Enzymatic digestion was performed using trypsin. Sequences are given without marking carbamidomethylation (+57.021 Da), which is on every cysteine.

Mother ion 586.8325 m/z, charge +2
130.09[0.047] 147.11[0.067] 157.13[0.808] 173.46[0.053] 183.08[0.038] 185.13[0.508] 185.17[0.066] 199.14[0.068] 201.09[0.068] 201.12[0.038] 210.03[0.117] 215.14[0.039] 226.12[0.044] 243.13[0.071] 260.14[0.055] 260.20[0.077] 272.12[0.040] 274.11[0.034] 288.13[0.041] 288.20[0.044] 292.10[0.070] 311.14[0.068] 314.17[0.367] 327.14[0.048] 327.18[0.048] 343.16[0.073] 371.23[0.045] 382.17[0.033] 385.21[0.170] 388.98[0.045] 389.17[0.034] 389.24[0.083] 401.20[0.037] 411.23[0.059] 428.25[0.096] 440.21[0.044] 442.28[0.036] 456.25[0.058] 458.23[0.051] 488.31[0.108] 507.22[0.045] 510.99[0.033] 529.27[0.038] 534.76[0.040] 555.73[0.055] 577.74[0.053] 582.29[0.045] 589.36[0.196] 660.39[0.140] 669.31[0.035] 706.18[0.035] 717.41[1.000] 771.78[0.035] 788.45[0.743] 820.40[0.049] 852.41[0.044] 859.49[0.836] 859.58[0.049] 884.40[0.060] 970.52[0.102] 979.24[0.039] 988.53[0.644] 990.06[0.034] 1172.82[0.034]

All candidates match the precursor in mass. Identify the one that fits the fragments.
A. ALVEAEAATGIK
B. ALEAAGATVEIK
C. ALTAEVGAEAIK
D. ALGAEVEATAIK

The peptide is ALEAAGATVEIK (B). Count the b and y ions that match: 4 for A, 14 for B, 4 for C and 4 for D.

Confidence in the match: 99%
Peaks accounted for: y1-NH3 (130.09) | y1 (147.11) | a2 (157.13) | int(EA-H2O) (183.08) | b2 (185.13) | int(EA) (201.09) | int(TV) (201.12) | int(LE-CO) (215.14) | int(LE) (243.13) | y2 (260.20) | int(EAA) (272.12) | b3 (314.17) | y3-H2O (371.23) | b4 (385.21) | y3 (389.24) | int(ATVE) (401.20) | a5 (428.25) | b5 (456.25) | y4 (488.31) | y5 (589.36) | y6 (660.39) | y7 (717.41) | y8 (788.45) | y9 (859.49) | y10-H2O (970.52) | y10 (988.53)